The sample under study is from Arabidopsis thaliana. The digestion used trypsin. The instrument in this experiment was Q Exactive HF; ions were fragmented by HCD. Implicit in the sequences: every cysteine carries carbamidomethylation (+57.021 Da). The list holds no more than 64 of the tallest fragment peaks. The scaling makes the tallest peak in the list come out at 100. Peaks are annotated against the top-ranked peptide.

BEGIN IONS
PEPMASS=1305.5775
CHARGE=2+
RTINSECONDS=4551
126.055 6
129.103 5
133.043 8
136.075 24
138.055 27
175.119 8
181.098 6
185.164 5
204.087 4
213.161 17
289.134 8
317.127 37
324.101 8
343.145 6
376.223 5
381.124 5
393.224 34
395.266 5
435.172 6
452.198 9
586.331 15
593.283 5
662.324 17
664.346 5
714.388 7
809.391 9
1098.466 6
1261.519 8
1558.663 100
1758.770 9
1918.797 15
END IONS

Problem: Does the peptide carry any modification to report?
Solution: Nope.

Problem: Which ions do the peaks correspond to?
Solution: y13 1558.66, internal-CGV 317.13, y3 393.22, Y immonium 136.08, b2 213.16, y6 662.32, y16 1918.80, y15 1758.77, y7 809.39, y10 1261.52, internal-YC 324.10, C(cam) immonium 133.04, y1 175.12, y9 1098.47, b5 593.28, internal-YCG 381.12, a2 185.16, b3 376.22

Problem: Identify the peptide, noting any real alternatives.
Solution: VLYCGVCSLPAEYCEFGPDFAR [0.99]

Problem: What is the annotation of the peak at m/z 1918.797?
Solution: m/z 1918.797, ion y16, the last 16 residues (CSLPAEYCEFGPDFAR), charge 1+.

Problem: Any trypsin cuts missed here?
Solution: Missed cleavages: none.

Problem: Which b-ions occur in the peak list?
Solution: b2, b3 and b5.

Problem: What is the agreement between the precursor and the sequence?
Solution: A theoretical m/z of 1305.5767 puts the error at +0.6 ppm.